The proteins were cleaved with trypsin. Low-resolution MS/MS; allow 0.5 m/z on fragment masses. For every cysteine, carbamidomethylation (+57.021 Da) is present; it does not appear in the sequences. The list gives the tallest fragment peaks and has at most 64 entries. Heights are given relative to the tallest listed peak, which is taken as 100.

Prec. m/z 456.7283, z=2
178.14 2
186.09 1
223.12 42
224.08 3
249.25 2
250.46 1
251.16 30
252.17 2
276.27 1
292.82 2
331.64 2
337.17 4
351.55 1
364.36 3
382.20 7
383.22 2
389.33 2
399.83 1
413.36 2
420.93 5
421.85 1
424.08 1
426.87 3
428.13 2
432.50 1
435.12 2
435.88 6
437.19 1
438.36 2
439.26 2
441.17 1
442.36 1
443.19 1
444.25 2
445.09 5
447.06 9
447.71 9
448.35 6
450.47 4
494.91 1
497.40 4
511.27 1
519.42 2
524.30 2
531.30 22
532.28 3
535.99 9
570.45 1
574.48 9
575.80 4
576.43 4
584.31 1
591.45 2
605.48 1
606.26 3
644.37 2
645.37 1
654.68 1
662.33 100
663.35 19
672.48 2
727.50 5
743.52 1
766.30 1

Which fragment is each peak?
662.33 = y6, 223.12 = a2, 251.16 = b2, 531.30 = y5, 663.35 = y6 iso1, 447.71 = prec-H2O++, 382.20 = b3, 532.28 = y5 iso1, 383.22 = b3 iso1, 644.37 = y6-H2O

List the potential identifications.
SYMAALEK [near certain]

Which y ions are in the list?
y5 and y6.